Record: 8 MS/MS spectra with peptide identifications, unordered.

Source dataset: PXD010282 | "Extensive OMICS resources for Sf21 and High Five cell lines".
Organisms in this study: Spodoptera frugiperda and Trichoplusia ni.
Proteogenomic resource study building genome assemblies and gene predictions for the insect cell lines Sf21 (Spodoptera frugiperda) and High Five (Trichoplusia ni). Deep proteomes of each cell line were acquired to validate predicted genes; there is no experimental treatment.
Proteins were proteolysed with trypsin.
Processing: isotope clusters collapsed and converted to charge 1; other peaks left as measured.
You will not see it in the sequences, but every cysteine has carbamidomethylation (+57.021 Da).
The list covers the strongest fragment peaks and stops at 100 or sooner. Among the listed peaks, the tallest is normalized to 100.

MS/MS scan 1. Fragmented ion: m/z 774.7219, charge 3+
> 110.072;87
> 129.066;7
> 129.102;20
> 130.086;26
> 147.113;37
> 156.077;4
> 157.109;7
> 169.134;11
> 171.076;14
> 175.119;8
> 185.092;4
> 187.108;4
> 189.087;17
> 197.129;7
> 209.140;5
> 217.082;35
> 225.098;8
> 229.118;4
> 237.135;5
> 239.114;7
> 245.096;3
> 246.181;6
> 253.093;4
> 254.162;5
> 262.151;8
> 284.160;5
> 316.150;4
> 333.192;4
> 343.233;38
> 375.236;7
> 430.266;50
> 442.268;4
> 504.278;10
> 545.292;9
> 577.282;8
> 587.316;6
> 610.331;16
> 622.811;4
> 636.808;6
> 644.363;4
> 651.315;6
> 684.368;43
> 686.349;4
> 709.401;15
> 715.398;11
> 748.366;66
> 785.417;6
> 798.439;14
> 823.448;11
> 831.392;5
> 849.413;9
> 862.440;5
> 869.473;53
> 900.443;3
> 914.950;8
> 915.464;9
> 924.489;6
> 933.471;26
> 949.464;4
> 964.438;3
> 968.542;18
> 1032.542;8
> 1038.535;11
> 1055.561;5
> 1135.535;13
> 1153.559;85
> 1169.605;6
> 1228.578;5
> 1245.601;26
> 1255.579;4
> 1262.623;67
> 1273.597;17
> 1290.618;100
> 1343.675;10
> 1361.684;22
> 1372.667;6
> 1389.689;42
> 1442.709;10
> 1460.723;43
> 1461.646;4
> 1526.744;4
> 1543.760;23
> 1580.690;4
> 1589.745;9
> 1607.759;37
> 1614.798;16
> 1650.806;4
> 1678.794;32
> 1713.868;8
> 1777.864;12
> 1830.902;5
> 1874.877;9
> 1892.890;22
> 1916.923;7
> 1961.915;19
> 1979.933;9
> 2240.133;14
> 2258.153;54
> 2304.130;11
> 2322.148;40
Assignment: RPLNEVNTNDHVAM(+15.99)AVDSPVK (99%)
Molecular formula: C97H160N30O34S
Theoretical neutral mass: 2321.1434 Da
Precursor error: +0.2 ppm
Explained intensity: 72%
Order not shown by the fragments: R1-P2, L3-E5
Peak labels: y1 +K = 147.113, y2 +V = 246.181, y3 +P = 343.233, y4 +S = 430.266, y5 +D = 545.292, y6 +V = 644.363, y7 +A = 715.398, y8 +M(+15.99) = 862.440, y9 +A = 933.471, y10 +V = 1032.542, y11 +H = 1169.605, b2 +RP = 254.162, b5 +LNE = 610.331, b6 +V = 709.401, b7 +N = 823.448, b8 +T = 924.489, b9 +N = 1038.535, b10 +D = 1153.559, b10 2+ = 577.282, b11 +H = 1290.618, b12 +V = 1389.689, b13 +A = 1460.723, b14 +M(+15.99) = 1607.759, b15 +A = 1678.794, b16 +V = 1777.864, b17 +D = 1892.890, b18 +S = 1979.933, y1-H2O = 129.102, y1-NH3 = 130.086, y8-CH4SO = 798.439, y9-CH4SO = 869.473, y9-H2O = 915.464, y10-CH4SO = 968.542, b2-NH3 = 237.135, b3-H2O 2+ = 175.119, b11-NH3 = 1273.597, b11-H2O 2+ = 636.808, b12-NH3 = 1372.667, b12-H2O 2+ = 686.349, b13-H2O = 1442.709, b14-CH4SO = 1543.760, b14-H2O = 1589.745, b15-CH4SO = 1614.798, b15-NH3 2+ = 831.392, b16-CH4SO = 1713.868, b17-H2O = 1874.877, b18-H2O = 1961.915, a11 = 1262.623, a12 = 1361.684, a15 = 1650.806, p = 2322.148, PV-CO internal = 169.134, SP internal = 185.092, PV internal = 197.129, DH-CO internal = 225.098, EV internal = 229.118, DH internal = 253.093, SPV internal = 284.160, imm(H) = 110.072

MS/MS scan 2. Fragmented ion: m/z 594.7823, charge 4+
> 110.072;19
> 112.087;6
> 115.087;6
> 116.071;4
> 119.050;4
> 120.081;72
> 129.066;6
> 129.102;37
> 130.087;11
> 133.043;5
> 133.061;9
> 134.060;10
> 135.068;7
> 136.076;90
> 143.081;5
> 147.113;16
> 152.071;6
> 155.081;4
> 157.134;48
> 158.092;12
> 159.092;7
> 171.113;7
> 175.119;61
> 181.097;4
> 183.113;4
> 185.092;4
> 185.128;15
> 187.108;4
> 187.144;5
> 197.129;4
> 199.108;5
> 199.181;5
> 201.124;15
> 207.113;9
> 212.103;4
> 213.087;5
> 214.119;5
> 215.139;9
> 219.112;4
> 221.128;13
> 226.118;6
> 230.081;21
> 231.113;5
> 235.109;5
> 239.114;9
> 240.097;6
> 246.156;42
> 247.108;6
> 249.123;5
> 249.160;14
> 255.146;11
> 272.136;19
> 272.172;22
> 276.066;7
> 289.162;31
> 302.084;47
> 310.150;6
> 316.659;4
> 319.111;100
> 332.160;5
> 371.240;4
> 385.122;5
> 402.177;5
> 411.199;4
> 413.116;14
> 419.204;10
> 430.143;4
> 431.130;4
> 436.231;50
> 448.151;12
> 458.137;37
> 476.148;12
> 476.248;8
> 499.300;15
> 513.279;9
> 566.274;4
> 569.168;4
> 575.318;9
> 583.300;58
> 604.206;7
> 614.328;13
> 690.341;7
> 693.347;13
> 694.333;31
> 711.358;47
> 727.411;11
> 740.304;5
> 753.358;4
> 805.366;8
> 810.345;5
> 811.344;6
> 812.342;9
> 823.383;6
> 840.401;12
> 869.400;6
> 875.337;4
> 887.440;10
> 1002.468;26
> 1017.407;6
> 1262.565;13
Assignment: THATLNDTFLPTTTDDDRDAR (90%)
Molecular formula: C98H154N30O39
Theoretical neutral mass: 2375.0989 Da
Precursor error: +0.5 ppm
Explained intensity: 18%
Order not shown by the fragments: T1-H2, L5-D7, T8-L10, P11-D16, D17-R18
Peak labels: y1 +R = 175.119, y2 +A = 246.156, y3 2+ +D = 181.097, y5 2+ +DR = 316.659, y11 = 1262.565, b2 +TH = 239.114, b3 +A = 310.150, b4 +T = 411.199, b7 +LND = 753.358, y1-NH3 = 158.092, imm(H) = 110.072, imm(R-NH3) = 112.087, imm(F) = 120.081

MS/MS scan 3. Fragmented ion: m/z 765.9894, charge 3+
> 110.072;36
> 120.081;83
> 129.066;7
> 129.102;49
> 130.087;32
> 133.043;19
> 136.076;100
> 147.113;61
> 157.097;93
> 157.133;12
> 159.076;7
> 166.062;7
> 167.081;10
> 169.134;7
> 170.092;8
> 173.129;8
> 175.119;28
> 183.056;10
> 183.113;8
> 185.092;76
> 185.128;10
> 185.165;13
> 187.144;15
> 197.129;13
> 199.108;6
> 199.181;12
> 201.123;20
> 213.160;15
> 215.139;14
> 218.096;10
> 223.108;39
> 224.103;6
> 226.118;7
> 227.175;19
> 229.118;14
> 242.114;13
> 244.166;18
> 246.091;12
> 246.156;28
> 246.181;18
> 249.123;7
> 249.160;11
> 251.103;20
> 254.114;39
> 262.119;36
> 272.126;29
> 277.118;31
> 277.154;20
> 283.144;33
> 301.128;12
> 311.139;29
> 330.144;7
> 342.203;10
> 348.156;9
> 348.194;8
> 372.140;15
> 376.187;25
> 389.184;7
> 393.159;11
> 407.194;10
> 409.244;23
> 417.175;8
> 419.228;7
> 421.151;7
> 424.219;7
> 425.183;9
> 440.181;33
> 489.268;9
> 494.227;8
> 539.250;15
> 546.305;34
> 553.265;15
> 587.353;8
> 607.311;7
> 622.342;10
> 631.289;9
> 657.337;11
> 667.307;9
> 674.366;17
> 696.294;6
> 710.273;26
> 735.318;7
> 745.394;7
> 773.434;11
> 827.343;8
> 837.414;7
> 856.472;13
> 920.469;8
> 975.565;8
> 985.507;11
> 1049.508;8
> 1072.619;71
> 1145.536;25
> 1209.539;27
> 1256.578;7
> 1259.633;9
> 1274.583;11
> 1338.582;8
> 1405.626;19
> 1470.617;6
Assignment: SPSYFNMMECEM(+15.99)VQHYVK (99%)
Molecular formula: C99H146N24O31S4
Theoretical neutral mass: 2294.9469 Da
Precursor error: -0.2 ppm
Explained intensity: 50%
Order not shown by the fragments: S1-P2, Y4-N6
Peak labels: y1 +K = 147.113, y2 +V = 246.181, y3 +Y = 409.244, y4 +H = 546.305, y5 +Q = 674.366, y6 +V = 773.434, y7 +M(+15.99) = 920.469, y8 +E = 1049.508, y9 +C = 1209.539, y10 +E = 1338.582, y11 2+ +M = 735.318, b2 +SP = 185.092, b3 +S = 272.126, b6 +YFN = 696.294, b7 +M = 827.343, y1-H2O = 129.102, y1-NH3 = 130.087, y5-NH3 = 657.337, y7-CH4SO = 856.472, y8-CH4SO = 985.507, y9-CH4SO = 1145.536, y10-CH4SO = 1274.583, y11-CH4SO = 1405.626, b2-H2O = 167.081, b3-H2O = 254.114, b4-H2O = 417.175, a2 = 157.097, PSY-H2O internal = 330.144, PSY internal = 348.156, FNM internal = 393.159, YFN internal = 425.183, imm(H) = 110.072, imm(F) = 120.081, imm(C(cam)) = 133.043, imm(Y) = 136.076

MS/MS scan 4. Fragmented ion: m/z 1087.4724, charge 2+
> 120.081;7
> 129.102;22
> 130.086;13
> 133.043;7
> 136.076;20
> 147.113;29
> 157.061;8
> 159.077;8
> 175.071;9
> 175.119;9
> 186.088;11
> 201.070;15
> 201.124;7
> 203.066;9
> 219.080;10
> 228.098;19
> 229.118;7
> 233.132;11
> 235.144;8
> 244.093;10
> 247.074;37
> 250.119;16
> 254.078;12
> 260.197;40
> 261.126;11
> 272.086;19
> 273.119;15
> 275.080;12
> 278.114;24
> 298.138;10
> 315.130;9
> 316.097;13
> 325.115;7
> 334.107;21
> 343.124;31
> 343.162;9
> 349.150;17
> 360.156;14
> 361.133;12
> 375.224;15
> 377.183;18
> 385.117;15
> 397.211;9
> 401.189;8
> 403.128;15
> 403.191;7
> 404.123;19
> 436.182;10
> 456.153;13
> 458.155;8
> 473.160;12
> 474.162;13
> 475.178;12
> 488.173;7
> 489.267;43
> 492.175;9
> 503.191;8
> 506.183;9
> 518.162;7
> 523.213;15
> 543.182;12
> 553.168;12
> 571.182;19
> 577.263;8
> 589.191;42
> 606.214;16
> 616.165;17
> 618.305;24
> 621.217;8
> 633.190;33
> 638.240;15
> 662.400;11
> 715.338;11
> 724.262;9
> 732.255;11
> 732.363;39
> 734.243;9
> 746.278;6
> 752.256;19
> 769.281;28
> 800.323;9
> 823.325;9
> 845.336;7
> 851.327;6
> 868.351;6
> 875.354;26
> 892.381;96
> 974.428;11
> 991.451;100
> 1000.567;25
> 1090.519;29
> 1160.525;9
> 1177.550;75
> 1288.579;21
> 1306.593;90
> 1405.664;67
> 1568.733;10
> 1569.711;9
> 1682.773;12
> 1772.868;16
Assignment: MDSSANYVESVVCNENDLK (99%)
Molecular formula: C88H140N24O36S2
Theoretical neutral mass: 2172.9303 Da
Precursor error: -0.0 ppm
Explained intensity: 68%
Order not shown by the fragments: M1-D2, S4-A5, C13-N14
Peak labels: y1 +K = 147.113, y2 +L = 260.197, y3 +D = 375.224, y4 +N = 489.267, y5 +E = 618.305, y7 +CN = 892.381, y8 +V = 991.451, y9 +V = 1090.519, y10 +S = 1177.550, y11 +E = 1306.593, y12 +V = 1405.664, y13 +Y = 1568.733, y14 +N = 1682.773, b2 +MD = 247.074, b3 +S = 334.107, b5 +SA = 492.175, b6 +N = 606.214, b7 +Y = 769.281, b8 +V = 868.351, y1-H2O = 129.102, y1-NH3 = 130.086, y7-NH3 = 875.354, y8-NH3 = 974.428, y10-NH3 = 1160.525, y11-H2O = 1288.579, b3-H2O = 316.097, b4-H2O = 403.128, b5-H2O = 474.162, b6-NH3 = 589.191, b7-NH3 = 752.256, b8-NH3 = 851.327, a2 = 219.080, SS-H2O internal = 157.061, SA internal = 159.077, SS internal = 175.071, AN internal = 186.088, VE-CO internal = 201.124, DS internal = 203.066, VE internal = 229.118, NE internal = 244.093, NY-CO internal = 250.119, SAN internal = 273.119, CN internal = 275.080, NY internal = 278.114, NDL internal = 343.162, ANY internal = 349.150, DSSA internal = 361.133, NYV internal = 377.183, CNE internal = 404.123, SANY internal = 436.182, NEND internal = 473.160, VCNE internal = 503.191, imm(C(cam)) = 133.043, imm(Y) = 136.076

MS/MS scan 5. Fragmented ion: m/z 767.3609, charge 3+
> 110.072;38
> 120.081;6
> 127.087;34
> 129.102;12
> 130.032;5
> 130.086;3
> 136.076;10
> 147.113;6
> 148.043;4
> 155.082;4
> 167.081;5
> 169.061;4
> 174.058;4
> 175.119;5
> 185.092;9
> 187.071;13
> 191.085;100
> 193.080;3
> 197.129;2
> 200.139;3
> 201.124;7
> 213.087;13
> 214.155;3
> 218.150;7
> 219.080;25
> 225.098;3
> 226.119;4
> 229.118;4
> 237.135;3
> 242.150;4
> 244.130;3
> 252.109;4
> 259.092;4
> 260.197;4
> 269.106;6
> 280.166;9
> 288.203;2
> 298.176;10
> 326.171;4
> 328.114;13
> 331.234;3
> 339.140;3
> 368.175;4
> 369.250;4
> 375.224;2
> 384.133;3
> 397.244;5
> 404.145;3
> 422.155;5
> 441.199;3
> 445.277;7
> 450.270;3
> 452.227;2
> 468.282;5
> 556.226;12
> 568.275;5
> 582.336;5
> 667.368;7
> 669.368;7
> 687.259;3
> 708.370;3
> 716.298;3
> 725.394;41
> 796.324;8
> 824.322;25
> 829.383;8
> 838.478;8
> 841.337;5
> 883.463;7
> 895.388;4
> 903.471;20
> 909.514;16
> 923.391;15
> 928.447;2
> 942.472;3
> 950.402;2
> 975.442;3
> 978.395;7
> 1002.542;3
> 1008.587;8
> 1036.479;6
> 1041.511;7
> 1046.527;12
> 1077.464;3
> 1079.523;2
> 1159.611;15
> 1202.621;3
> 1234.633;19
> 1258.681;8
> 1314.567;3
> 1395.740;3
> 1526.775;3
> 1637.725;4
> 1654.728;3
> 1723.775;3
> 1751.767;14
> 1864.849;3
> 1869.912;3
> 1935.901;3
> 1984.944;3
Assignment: M(+15.99)APDDLDMHVIYDVSHNIAK (99%)
Molecular formula: C99H154N26O33S2
Theoretical neutral mass: 2299.0613 Da
Precursor error: -0.2 ppm
Explained intensity: 44%
Order not shown by the fragments: M1-A2, D5-D7, D13-V14
Peak labels: y1 +K = 147.113, y2 +A = 218.150, y3 +I = 331.234, y4 +N = 445.277, y5 +H = 582.336, y6 +S = 669.368, y8 +DV = 883.463, y9 +Y = 1046.527, y10 +I = 1159.611, y11 +V = 1258.681, y12 +H = 1395.740, y13 +M = 1526.775, y16 +DLD = 1869.912, y17 +D = 1984.944, y18 2+ +P = 1041.511, b2 +M(+15.99)A = 219.080, y1-H2O = 129.102, y1-NH3 = 130.086, y2-H2O = 200.139, y2-NH3 = 201.124, b2-CH4SO = 155.082, b8-CH4SO = 841.337, b9-CH4SO = 978.395, b10-CH4SO = 1077.464, a2 = 191.085, PDD internal = 328.114, SHN internal = 339.140, MHV internal = 368.175, DMH internal = 384.133, PDDL internal = 441.199, SHNI internal = 452.227, PDDLD internal = 556.226, imm(H) = 110.072, imm(Y) = 136.076

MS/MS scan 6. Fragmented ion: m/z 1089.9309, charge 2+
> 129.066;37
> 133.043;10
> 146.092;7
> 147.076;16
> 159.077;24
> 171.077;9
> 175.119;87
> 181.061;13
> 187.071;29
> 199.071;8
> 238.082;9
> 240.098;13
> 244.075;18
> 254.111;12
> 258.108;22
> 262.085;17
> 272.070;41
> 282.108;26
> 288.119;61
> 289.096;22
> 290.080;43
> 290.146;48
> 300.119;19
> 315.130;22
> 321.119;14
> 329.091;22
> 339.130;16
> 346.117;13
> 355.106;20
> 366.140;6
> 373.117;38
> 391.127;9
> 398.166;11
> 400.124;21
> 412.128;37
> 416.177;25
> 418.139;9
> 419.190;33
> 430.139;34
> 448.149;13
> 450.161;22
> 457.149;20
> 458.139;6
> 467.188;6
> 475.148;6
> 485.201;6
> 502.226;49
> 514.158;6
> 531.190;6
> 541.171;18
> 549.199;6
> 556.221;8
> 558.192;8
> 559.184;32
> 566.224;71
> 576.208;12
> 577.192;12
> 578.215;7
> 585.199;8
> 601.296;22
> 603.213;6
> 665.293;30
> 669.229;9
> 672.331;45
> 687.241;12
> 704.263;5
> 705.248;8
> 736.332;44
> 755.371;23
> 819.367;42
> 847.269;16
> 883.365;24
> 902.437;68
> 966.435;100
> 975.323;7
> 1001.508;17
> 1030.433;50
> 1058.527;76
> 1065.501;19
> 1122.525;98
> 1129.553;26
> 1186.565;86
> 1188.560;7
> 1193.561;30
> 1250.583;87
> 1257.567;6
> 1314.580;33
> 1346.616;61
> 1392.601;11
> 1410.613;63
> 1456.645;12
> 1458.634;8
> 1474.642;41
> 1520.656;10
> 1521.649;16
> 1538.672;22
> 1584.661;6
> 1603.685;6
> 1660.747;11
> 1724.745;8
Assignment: ECTGEQCGAGVFM(+15.99)AVM(+15.99)EDR (99%)
Molecular formula: C85H135N25O34S4
Theoretical neutral mass: 2177.8486 Da
Precursor error: -0.6 ppm
Explained intensity: 58%
Order not shown by the fragments: E1-C2, A9-V11
Peak labels: y1 +R = 175.119, y2 +D = 290.146, y3 +E = 419.190, y4 +M(+15.99) = 566.224, y5 +V = 665.293, y6 +A = 736.332, y7 +M(+15.99) = 883.365, y8 +F = 1030.433, y11 +AGV = 1257.567, y12 +G = 1314.580, b2 +EC = 290.080, b3 +T = 391.127, b4 +G = 448.149, b5 +E = 577.192, b6 +Q = 705.248, y4-CH4SO = 502.226, y4-NH3 = 549.199, y5-CH4SO = 601.296, y6-CH4SO = 672.331, y7-CH4SO = 819.367, y8-CH4SO = 966.435, y9-CH4SO = 1065.501, y10-CH4SO = 1122.525, y11-CH4SO = 1193.561, y12-CH4SO = 1250.583, y13-CH4SO = 1410.613, y14-CH4SO = 1538.672, y14-H2O = 1584.661, y16-CH4SO = 1724.745, b2-H2O = 272.070, b3-H2O = 373.117, b4-H2O = 430.139, b5-H2O = 559.184, b6-H2O = 687.241, b7-H2O = 847.269, b9-H2O = 975.323, a2 = 262.085, TGE internal = 288.119, CGA internal = 289.096, GEQ internal = 315.130, QCG internal = 346.117, TGEQ internal = 416.177, EQC internal = 418.139, imm(C(cam)) = 133.043

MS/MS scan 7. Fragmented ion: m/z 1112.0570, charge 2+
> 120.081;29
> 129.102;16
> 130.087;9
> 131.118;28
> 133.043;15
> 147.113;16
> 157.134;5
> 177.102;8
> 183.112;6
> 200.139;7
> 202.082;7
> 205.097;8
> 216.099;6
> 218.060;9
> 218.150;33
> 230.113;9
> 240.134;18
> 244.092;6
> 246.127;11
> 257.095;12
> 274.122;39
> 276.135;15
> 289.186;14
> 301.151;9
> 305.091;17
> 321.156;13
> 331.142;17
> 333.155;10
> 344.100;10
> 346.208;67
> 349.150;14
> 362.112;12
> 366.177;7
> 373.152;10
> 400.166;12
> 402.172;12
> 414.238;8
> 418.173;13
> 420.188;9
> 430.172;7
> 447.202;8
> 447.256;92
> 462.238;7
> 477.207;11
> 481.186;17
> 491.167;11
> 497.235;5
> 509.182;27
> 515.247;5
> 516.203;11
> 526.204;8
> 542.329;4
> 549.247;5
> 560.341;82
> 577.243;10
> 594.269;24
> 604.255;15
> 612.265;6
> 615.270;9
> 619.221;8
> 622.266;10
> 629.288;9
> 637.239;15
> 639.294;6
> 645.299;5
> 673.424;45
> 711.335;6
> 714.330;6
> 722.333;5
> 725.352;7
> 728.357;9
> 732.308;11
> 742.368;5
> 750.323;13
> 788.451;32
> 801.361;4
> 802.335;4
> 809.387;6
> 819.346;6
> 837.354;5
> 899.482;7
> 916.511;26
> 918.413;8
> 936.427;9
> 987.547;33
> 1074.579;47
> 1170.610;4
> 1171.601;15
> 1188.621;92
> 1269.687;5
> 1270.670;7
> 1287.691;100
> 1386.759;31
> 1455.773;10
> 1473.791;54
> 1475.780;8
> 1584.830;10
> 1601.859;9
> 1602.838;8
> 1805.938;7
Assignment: LCGSGFQSVVNSAQDILTGAAK (99%)
Molecular formula: C94H155N27O33S
Theoretical neutral mass: 2222.1001 Da
Precursor error: -0.3 ppm
Explained intensity: 78%
Order not shown by the fragments: L1-C2, G5-F6
Peak labels: y1 +K = 147.113, y2 +A = 218.150, y3 +A = 289.186, y4 +G = 346.208, y5 +T = 447.256, y6 +L = 560.341, y7 +I = 673.424, y8 +D = 788.451, y9 +Q = 916.511, y10 +A = 987.547, y11 +S = 1074.579, y12 +N = 1188.621, y13 +V = 1287.691, y14 +V = 1386.759, y15 +S = 1473.791, y16 +Q = 1601.859, y18 +GF = 1805.938, b2 +LC = 274.122, b3 +G = 331.142, b4 +S = 418.173, b6 +GF = 622.266, b7 +Q = 750.323, b8 +S = 837.354, b9 +V = 936.427, y1-H2O = 129.102, y1-NH3 = 130.087, y2-H2O = 200.139, y6-H2O = 542.329, y9-NH3 = 899.482, y12-H2O = 1170.610, y12-NH3 = 1171.601, y13-H2O = 1269.687, y13-NH3 = 1270.670, y15-H2O = 1455.773, y16-NH3 = 1584.830, b4-H2O = 400.166, b6-H2O = 604.255, b7-H2O = 732.308, b8-H2O = 819.346, b9-H2O = 918.413, a2 = 246.127, a6 = 594.269, a7 = 722.333, GF-CO internal = 177.102, NS internal = 202.082, GF internal = 205.097, QS internal = 216.099, CG internal = 218.060, TGA internal = 230.113, QD internal = 244.092, FQ internal = 276.135, VNS internal = 301.151, CGS internal = 305.091, GFQ internal = 333.155, GSGF internal = 349.150, CGSG internal = 362.112, QSVV internal = 414.238, SGFQ internal = 420.188, FQSV internal = 462.238, imm(F) = 120.081, imm(C(cam)) = 133.043

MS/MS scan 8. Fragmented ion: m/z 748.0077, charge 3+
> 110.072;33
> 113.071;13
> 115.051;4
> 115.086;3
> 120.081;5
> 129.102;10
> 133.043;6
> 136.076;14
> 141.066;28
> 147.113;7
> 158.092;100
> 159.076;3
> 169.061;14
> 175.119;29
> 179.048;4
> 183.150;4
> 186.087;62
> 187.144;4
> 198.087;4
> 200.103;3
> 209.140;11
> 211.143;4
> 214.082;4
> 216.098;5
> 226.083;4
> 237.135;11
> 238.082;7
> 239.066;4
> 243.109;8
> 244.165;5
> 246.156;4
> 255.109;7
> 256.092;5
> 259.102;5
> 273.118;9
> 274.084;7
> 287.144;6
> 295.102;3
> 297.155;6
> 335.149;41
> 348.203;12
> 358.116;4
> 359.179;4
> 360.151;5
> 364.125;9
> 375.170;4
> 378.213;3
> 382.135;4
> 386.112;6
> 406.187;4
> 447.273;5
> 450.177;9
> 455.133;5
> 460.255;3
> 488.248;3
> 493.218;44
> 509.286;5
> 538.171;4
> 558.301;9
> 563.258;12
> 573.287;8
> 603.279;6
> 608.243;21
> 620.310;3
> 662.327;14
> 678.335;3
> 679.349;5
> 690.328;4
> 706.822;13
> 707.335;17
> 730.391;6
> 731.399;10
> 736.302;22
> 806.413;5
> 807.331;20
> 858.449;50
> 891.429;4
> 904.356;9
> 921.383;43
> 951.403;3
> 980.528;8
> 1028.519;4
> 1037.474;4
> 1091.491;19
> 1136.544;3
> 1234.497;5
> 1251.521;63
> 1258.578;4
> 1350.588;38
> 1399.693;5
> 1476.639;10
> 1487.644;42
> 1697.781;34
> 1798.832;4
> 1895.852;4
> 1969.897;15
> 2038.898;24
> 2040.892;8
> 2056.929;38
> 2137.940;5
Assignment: NASGNTPLHVCAVNAQDSCAR (99%)
Molecular formula: C88H144N32O33S2
Theoretical neutral mass: 2241.0015 Da
Precursor error: -0.1 ppm
Explained intensity: 62%
Order not shown by the fragments: N1-A2, G4-N5, P7-L8, A12-V13, N14-A15
Peak labels: y1 +R = 175.119, y2 +A = 246.156, y3 +C = 406.187, y4 +S = 493.218, y5 +D = 608.243, y6 +Q = 736.302, y8 +NA = 921.383, y10 +AV = 1091.491, y11 +C = 1251.521, y12 +V = 1350.588, y13 +H = 1487.644, y15 +PL = 1697.781, y16 +T = 1798.832, y18 +GN = 1969.897, y19 +S = 2056.929, b2 +NA = 186.087, b3 +S = 273.118, y8-NH3 = 904.356, y11-NH3 = 1234.497, y17-NH3 = 1895.852, b2-NH3 = 169.061, b3-H2O = 255.109, b3-NH3 = 256.092, a2 = 158.092, AS-H2O internal = 141.066, AS internal = 159.076, PL-CO internal = 183.150, NT-H2O internal = 198.087, AQ internal = 200.103, HV-CO internal = 209.140, PL internal = 211.143, NT internal = 216.098, HV internal = 237.135, SGN internal = 259.102, PLH internal = 348.203, SGNT internal = 360.151, PLHV internal = 447.273, PLHVCA internal = 678.335, imm(H) = 110.072, imm(C(cam)) = 133.043